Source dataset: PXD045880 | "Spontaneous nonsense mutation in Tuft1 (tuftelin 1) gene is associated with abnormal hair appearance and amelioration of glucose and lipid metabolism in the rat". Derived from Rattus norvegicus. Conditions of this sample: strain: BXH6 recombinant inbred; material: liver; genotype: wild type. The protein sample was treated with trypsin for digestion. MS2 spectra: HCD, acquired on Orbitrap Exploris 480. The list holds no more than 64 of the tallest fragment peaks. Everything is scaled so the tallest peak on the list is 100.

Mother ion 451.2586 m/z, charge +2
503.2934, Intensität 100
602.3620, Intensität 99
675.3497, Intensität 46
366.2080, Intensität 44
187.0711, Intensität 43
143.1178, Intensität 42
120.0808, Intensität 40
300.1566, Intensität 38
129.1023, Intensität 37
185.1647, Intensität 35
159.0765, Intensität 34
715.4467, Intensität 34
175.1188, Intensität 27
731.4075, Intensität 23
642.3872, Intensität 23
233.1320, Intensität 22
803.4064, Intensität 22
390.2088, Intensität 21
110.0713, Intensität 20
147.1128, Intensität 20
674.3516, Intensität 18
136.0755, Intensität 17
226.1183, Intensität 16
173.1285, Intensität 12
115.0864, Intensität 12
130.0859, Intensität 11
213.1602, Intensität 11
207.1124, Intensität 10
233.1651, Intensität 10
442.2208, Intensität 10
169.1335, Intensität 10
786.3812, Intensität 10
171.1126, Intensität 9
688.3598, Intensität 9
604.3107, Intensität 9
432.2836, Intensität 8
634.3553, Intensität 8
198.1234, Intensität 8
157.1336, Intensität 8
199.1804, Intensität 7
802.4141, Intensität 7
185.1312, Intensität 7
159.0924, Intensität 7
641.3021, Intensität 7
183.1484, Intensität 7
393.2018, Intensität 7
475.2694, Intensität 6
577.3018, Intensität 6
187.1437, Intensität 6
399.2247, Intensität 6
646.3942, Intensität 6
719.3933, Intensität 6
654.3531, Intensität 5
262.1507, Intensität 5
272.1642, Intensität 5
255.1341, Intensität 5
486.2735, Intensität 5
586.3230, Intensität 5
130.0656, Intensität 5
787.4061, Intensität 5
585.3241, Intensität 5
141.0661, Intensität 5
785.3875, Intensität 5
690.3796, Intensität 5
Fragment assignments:
175.1188	y1 +R
262.1507	y2 +S
390.2088	y3 +Q
503.2934	y4 +L
602.3620	y5 +V
715.4467	y6 +L
187.0711	b2 +DA
300.1566	b3 +L
399.2247	b4 +V
159.0765	a2
Peptide call: DALVLQSR [0.99]
Modified residues: none | Formula: C38H68N12O13 | Precursor error: -0.3 ppm | Precursor neutral mass: 900.503 Da